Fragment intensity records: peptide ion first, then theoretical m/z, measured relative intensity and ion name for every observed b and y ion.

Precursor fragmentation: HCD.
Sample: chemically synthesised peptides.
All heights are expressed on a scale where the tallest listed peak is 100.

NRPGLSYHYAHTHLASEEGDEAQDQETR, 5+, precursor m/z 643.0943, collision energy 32
[
175.119 11.8 [y1]
267.138 1.7 [y4 2+]
271.151 3.2 [b2]
276.167 25.0 [y2]
324.651 2.8 [y5 2+]
387.193 2.5 [b10 3+]
388.680 3.9 [y6 2+]
405.209 17.5 [y3]
424.199 1.9 [y7 2+]
463.236 16.9 [b8 2+]
512.248 11.8 [b13 3+]
533.268 36.9 [y4]
538.310 2.9 [b5]
544.767 9.1 [b9 2+]
549.943 10.0 [b14 3+]
573.622 16.3 [b15 3+]
580.286 7.8 [b10 2+]
602.633 10.1 [b16 3+]
625.342 2.5 [b6]
645.647 20.2 [b17 3+]
648.295 80.7 [y5]
648.815 6.5 [b11 2+]
688.661 26.7 [b18 3+]
699.339 7.0 [b12 2+]
707.668 22.5 [b19 3+]
746.010 100.0 [b20 3+]
767.869 13.8 [b13 2+]
776.353 48.4 [y6]
788.405 11.9 [b7]
789.025 25.6 [b21 3+]
812.704 4.1 [b22 3+]
824.411 16.7 [b14 2+]
847.390 16.9 [y7]
859.929 20.5 [b15 2+]
903.445 4.1 [b16 2+]
925.464 4.6 [b8]
967.966 7.2 [b17 2+]
976.433 2.4 [y8]
1032.488 4.8 [b18 2+]
1060.999 2.0 [b19 2+]
1088.527 1.9 [b9]
1118.512 9.0 [b20 2+]
1148.481 2.0 [y10]
1159.564 2.1 [b10]
1183.033 1.5 [b21 2+]
]

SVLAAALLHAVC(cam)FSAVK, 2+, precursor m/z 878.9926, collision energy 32
[
147.113 35.7 [y1]
187.108 44.1 [b2]
246.181 21.3 [y2]
300.192 50.7 [b3]
317.218 11.4 [y3]
371.229 29.3 [b4]
404.250 12.8 [y4]
442.266 17.2 [b5]
509.761 17.2 [y9 2+]
513.303 30.4 [b6]
551.319 12.2 [y5]
566.303 4.5 [y10 2+]
603.837 3.8 [b12 2+]
622.845 5.1 [y11 2+]
626.387 28.1 [b7]
658.363 13.2 [y12 2+]
693.882 19.3 [y13 2+]
711.349 25.0 [y6]
729.400 20.1 [y14 2+]
739.471 5.9 [b8]
785.942 26.3 [y15 2+]
810.418 29.4 [y7]
876.530 12.4 [b9]
881.455 57.3 [y8]
947.567 18.1 [b10]
1018.514 100.0 [y9]
1046.636 27.6 [b11]
1131.598 69.6 [y10]
1206.666 12.0 [b12]
1244.682 45.4 [y11]
1315.719 40.2 [y12]
1386.756 31.8 [y13]
1440.767 5.8 [b14]
1457.793 20.5 [y14]
1511.804 12.3 [b15]
]

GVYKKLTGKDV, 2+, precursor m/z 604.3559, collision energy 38
[
118.086 22.8 [y1]
157.097 62.2 [b2]
233.113 34.3 [y2]
361.208 34.3 [y3]
418.230 43.3 [y4]
488.303 54.8 [b9 2+]
519.277 45.5 [y5]
576.350 34.7 [b5]
632.361 33.2 [y6]
689.434 42.1 [b6]
760.456 100.0 [y7]
888.551 49.0 [y8]
1051.615 48.8 [y9]
]

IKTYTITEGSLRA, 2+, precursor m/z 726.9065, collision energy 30
[
242.186 56.6 [b2]
246.156 3.3 [y2]
343.234 20.0 [b3]
359.240 1.9 [y3]
446.272 2.2 [y4]
503.294 18.1 [y5]
506.297 4.5 [b4]
607.345 4.8 [b5]
632.336 11.6 [y6]
670.364 40.3 [y12 2+]
682.383 4.7 [b12 2+]
720.429 4.4 [b6]
733.384 38.9 [y7]
846.468 25.2 [y8]
947.516 42.8 [y9]
950.519 2.4 [b8]
1110.579 38.9 [y10]
1211.627 100.0 [y11]
]

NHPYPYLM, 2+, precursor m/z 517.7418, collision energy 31
[
150.058 96.0 [y1]
252.109 42.7 [b2]
256.616 0.5 [b4 2+]
263.142 30.5 [y2]
305.143 19.1 [b5 2+]
349.162 6.3 [b3]
386.674 1.3 [b6 2+]
426.206 0.3 [y3]
443.216 0.3 [b7 2+]
512.225 66.0 [b4]
523.258 2.5 [y4]
609.278 16.1 [b5]
772.341 100.0 [b6]
885.425 25.0 [b7]
]

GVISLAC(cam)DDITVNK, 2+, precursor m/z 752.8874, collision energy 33
[
147.113 38.4 [y1]
157.097 42.0 [b2]
261.156 63.7 [y2]
270.181 39.0 [b3]
357.213 37.7 [b4]
360.224 26.0 [y3]
461.272 65.6 [y4]
470.297 5.0 [b5]
482.724 5.3 [y8 2+]
574.356 19.7 [y5]
574.784 6.5 [y10 2+]
689.383 20.0 [y6]
804.410 26.2 [y7]
964.440 58.1 [y8]
1035.478 100.0 [y9]
1148.562 29.5 [y10]
1235.594 48.8 [y11]
1348.678 7.9 [y12]
]

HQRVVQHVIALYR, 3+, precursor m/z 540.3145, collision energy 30
[
175.119 11.8 [y1]
211.617 0.6 [b3 2+]
261.151 1.0 [b4 2+]
266.125 2.8 [b2]
310.685 5.4 [b5 2+]
338.182 2.1 [y2]
374.714 28.7 [b6 2+]
422.226 1.6 [b3]
436.261 15.5 [y7 2+]
443.244 100.0 [b7 2+]
451.266 6.5 [y3]
492.778 58.5 [b8 2+]
521.294 2.8 [b4]
522.303 31.6 [y4]
549.320 9.8 [b9 2+]
549.825 6.3 [y9 2+]
584.839 10.0 [b10 2+]
620.363 6.7 [b5]
635.388 94.0 [y5]
641.381 2.8 [b11 2+]
677.409 6.4 [y11 2+]
722.912 1.1 [b12 2+]
734.456 31.8 [y6]
741.439 18.3 [y12 2+]
748.421 28.4 [b6]
871.515 8.4 [y7]
885.480 6.1 [b7]
999.573 1.3 [y8]
]

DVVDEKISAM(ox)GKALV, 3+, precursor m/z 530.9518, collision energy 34
[
118.086 49.8 [y1]
215.103 100.0 [b2]
231.170 33.9 [y2]
314.171 6.5 [b3]
430.302 5.3 [y4]
453.260 3.5 [y9 2+]
487.324 14.3 [y5]
517.307 16.4 [y10 2+]
581.829 16.1 [y11 2+]
634.359 6.5 [y6]
639.342 30.2 [y12 2+]
680.842 3.5 [b13 2+]
688.876 30.5 [y13 2+]
705.396 7.2 [y7]
792.428 15.3 [y8]
905.512 9.6 [y9]
]

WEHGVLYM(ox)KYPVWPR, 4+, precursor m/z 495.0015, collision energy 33
[
136.589 2.3 [y2 2+]
175.119 28.7 [y1]
229.629 1.5 [y3 2+]
272.172 64.3 [y2]
305.143 1.0 [b5 2+]
316.129 2.2 [b2]
327.690 13.9 [y5 2+]
361.685 1.4 [b6 2+]
409.221 2.4 [y6 2+]
441.878 1.0 [b10 3+]
453.188 6.7 [b3]
458.251 72.8 [y3]
473.269 5.0 [y7 2+]
489.932 1.1 [y11 3+]
510.210 7.9 [b4]
546.787 8.1 [y8 2+]
557.319 15.5 [y4]
569.278 1.2 [b13 3+]
580.781 1.8 [b9 2+]
609.278 21.5 [b5]
628.318 8.7 [y9 2+]
654.372 100.0 [y5]
662.313 6.1 [b10 2+]
684.860 4.6 [y10 2+]
710.840 2.9 [b11 2+]
722.362 10.3 [b6]
734.394 1.3 [y11 2+]
760.374 2.8 [b12 2+]
762.905 0.7 [y12 2+]
817.436 21.7 [y6]
853.413 1.6 [b13 2+]
885.425 3.9 [b7]
945.531 9.5 [y7]
1032.461 4.2 [b8]
1160.556 0.8 [b9]
]